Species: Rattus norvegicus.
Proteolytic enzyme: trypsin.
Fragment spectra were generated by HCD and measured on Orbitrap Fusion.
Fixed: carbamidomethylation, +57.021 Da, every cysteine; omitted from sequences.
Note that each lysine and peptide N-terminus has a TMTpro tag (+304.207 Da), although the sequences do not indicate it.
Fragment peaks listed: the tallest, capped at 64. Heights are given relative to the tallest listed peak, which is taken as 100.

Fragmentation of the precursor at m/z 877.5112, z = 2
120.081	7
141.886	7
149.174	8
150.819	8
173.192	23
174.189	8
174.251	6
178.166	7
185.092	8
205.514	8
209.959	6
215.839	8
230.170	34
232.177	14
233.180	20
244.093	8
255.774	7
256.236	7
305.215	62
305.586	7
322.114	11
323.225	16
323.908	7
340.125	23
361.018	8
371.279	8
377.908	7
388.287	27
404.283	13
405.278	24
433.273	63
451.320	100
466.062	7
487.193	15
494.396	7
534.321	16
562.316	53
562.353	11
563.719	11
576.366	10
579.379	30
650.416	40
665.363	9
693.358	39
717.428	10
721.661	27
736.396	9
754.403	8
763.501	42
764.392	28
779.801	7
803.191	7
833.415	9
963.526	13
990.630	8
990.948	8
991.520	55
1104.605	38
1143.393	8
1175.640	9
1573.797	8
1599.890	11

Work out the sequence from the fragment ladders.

The precursor ion (m/z 877.5112, charge 2+) has a neutral mass of 1753.008 Da.

For the y series, read from the C-terminus and start from water plus a proton (19.018):
y1 451.320: +432.302 = K(+304.21)
y2 579.379: +128.059 = Q
y3 650.416: +71.037 = A
y4 763.501: +113.085 = L/I
y6 990.630: +227.129 = tentatively A + R, or L/I + N, or Q + V, order unknown
From: last y ion; to: whole peptide (MH+); difference: 763.39 = an unresolved gap

b series, reading in from the N-terminus, initial value a proton (1.007):
b1 433.273: +432.266 = Q with the terminal +304.21
b2 562.316: +129.043 = E
b3 693.358: +131.042 = M
b4 764.392: +71.034 = A
b6 991.520: +227.128 = tentatively A + R, or L/I + N, or Q + V, order unknown
b7 1104.605: +113.085 = L/I
b8 1175.640: +71.035 = A
Subtract the last b ion from the whole peptide (MH+, less water): 560.36 = tentatively K(+304.21) + Q, order unknown

Sequence with mass gaps: QEMA<227.128>LAQK. Mass does not tell L from I, so L stands for either.

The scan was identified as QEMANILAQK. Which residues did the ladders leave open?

- NI: calculated 227.127, observed 227.128
Whole peptide: calculated 1753.005 Da, measured 1753.008.

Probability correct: 99%
Assigned peaks: {"y1": 451.320, "b1": 433.273, "tag ion": 305.215, "b6": 991.520, "b2": 562.316, "y4": 763.501, "y3": 650.416, "b3": 693.358, "b7": 1104.605, "y2": 579.379, "b4": 764.392, "a1": 405.278, "a2": 534.321, "a6": 963.526, "y2-NH3": 562.353, "b8": 1175.640, "a3": 665.363, "a4": 736.396, "y6": 990.630}